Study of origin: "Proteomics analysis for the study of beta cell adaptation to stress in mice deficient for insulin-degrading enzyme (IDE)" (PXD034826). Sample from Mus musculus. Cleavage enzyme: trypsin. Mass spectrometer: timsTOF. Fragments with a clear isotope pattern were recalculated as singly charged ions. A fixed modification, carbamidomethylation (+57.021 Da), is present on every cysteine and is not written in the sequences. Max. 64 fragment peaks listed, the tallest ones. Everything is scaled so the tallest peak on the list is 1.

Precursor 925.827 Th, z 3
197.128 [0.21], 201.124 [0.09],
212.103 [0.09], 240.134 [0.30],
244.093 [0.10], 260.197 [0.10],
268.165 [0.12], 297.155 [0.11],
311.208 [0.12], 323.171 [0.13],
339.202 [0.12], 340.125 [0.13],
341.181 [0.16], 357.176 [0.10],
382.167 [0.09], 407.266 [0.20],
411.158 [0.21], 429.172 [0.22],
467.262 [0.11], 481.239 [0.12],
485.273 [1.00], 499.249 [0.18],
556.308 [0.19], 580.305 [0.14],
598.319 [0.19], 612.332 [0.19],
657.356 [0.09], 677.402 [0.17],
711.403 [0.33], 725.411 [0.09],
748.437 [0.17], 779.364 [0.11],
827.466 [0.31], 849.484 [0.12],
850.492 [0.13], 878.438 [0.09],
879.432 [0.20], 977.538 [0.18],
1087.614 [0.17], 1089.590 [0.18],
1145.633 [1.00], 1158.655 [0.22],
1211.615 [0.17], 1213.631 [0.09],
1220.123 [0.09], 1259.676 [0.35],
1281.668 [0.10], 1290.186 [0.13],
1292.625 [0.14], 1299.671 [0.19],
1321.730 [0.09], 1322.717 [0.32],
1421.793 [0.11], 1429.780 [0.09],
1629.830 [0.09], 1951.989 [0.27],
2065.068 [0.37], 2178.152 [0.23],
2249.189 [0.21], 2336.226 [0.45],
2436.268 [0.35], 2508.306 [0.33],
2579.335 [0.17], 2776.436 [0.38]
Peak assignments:
  260.197 y2
  407.266 y3
  677.402 y6
  748.437 y7
  849.484 y8
  977.538 y9
  1145.633 y11
  1259.676 y12
  1429.780 y14
  1951.989 y19
  2065.068 y20
  2178.152 y21
  1089.590 y21^2
  2249.189 y22
  2336.226 y23
  2508.306 y25
  2579.335 y26
  1290.186 y26^2
  197.128 b2
  268.165 b3
  339.202 b4
  598.319 b7
  711.403 b8
  1281.668 y26-17^2
  580.305 b7-18
  311.208 a4
  212.103 NP internal
  240.134 PAA internal
  297.155 PAQ internal
  341.181 PAAT internal
  499.249 PAATSA internal
  850.492 y8 isotope
Hits: {"VPAATSAIITNDGIGINPAQTAGNVFLK + a sodium ion in place of a proton (+21.982 Da) (site open)": "fairly confident, 90%"}
Measured neutral mass: 2774.459 Da